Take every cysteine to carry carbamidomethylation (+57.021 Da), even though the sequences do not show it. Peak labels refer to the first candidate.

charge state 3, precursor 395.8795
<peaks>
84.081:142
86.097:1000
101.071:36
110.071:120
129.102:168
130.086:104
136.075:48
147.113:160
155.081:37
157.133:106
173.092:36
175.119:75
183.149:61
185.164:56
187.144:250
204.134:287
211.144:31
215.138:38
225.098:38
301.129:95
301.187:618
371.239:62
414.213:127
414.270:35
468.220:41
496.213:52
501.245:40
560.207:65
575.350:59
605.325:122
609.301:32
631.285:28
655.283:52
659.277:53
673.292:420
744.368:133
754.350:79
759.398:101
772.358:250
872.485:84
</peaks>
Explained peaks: 147.113 y1 | 204.134 y2 | 301.187 y3 | 414.270 y4 | 414.213 b3 | 501.245 b4 | 673.292 b6 | 772.358 b7 | 129.102 y1-H2O | 130.086 y1-NH3 | 655.283 b6-H2O | 754.350 b7-H2O | 744.368 a7 | 155.081 int. PG | 183.149 int. IP-CO | 211.144 int. IP | 225.098 int. HS | 301.129 int. YH | 84.081 immonium K-NH3 | 86.097 immonium L/I | 110.071 immonium H | 136.075 immonium Y
First choice: IYHSGDVIPGK (0.99)
Modifications: none | Precursor error: -1.9 ppm | Bond coverage: 7 of 10 | Observed mass: 1184.617 Da | Stretches of unproven order: I1-H3, G5-D6

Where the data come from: Material from Schistosoma mansoni was analysed. Recorded for this sample: material: esophageal fragment of adult worm; time: adult, 45 days after mouse infection. The peptides come from proteins digested with trypsin. Tandem mass spectra were obtained on Q Exactive HF.